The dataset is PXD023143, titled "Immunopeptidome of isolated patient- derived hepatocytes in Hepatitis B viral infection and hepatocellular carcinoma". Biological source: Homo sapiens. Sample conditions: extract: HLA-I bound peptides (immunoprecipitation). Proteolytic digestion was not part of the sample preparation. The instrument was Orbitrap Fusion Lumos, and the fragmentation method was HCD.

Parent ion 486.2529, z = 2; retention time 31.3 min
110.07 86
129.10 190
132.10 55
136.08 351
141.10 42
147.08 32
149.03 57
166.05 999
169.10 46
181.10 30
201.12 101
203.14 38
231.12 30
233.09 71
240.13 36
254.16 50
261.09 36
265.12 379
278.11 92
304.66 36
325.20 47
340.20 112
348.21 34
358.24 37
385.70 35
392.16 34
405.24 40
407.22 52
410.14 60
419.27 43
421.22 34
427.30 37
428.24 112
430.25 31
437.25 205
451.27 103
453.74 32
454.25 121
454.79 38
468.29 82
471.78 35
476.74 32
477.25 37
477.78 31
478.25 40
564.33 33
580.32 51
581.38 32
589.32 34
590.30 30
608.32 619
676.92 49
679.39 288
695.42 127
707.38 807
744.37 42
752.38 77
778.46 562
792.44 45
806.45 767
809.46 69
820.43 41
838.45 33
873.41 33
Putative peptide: RPAPGEVVM[Oxidation] (0.99)
Mods: oxidation on M9; Monoisotopic mass: 970.4906 Da; Precursor mass error: +0.7 ppm; Intensity explained: 63%; Cleavages seen: 5 of 8; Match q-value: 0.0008; Protein match: Acetyl-coenzyme A thioesterase (ACOT12, Q8WYK0); Location: 3-11; Organism: Homo sapiens; Measured neutral mass: 970.491 Da; Stretches of unproven order: R1-P2, P4-E6
Explained peaks: y1 = 166.05, y2 = 265.12, b2 = 254.16, b3 = 325.20, b6 = 608.32, b6^2 = 304.66, b7 = 707.38, b8 = 806.45, y2-CH4SO = 201.12, b6-H2O = 590.30, a6 = 580.32, a7 = 679.39, a8 = 778.46, prec-CH4SO^2 = 454.25, prec-H2O^2 = 477.25, PA-CO internal = 141.10, PA internal = 169.10
Probable co-eluting peptide: YNNIKHAL, charge 2, m/z 486.77; its peaks: y1 = 132.10, y2 = 203.14, b2 = 278.11, y3 = 340.20, b3 = 392.16, y4 = 468.29, y5 = 581.38, y6 = 695.42, y7 = 809.46